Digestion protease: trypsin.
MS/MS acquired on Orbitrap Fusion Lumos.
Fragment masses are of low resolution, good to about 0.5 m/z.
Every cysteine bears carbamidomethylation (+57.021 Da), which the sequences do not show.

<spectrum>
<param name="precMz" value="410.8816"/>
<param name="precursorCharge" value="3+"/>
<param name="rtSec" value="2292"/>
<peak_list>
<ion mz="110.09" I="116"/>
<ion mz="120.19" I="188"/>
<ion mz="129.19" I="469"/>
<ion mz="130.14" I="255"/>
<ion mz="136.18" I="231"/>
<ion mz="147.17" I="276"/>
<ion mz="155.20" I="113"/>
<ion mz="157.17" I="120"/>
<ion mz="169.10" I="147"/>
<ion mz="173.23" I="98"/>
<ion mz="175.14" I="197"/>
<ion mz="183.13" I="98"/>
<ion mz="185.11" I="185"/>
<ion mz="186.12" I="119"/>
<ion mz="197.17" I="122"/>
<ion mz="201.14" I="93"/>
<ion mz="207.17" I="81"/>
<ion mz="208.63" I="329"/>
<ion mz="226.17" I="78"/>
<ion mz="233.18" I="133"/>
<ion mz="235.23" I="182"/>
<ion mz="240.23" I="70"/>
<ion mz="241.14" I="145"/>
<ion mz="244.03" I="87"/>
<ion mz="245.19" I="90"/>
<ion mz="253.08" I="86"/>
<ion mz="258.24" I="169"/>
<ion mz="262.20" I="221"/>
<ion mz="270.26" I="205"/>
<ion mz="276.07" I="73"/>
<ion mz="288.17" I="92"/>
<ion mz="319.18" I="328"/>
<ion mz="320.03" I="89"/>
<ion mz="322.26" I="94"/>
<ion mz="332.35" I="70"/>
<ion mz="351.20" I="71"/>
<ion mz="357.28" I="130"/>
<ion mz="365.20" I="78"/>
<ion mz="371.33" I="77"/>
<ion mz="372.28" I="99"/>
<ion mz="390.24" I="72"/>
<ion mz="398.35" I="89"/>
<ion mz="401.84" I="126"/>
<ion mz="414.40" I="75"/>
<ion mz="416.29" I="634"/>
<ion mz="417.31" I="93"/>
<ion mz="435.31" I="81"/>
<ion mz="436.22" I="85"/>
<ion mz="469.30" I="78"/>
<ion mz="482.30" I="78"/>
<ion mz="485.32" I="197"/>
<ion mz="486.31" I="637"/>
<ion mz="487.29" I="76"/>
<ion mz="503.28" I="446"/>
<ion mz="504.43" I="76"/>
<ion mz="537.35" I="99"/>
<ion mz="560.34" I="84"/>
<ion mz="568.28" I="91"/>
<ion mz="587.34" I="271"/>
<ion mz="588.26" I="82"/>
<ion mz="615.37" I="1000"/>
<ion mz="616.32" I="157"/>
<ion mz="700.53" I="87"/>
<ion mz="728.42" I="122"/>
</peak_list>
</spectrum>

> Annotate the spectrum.
147.17 y1
262.20 y2
319.18 y3
416.29 y4
208.63 y4 2+
503.28 y5
258.24 b2
371.33 b3
486.31 b4
615.37 b5
728.42 b6
129.19 y1-H2O
245.19 y2-NH3
240.23 b2-H2O
241.14 b2-NH3
469.30 b4-NH3
485.32 b9 2+ or y5-H2O
417.31 y4 iso1
504.43 y5 iso1

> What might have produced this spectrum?
TRLDEISPGDK
Posterior probability: 99%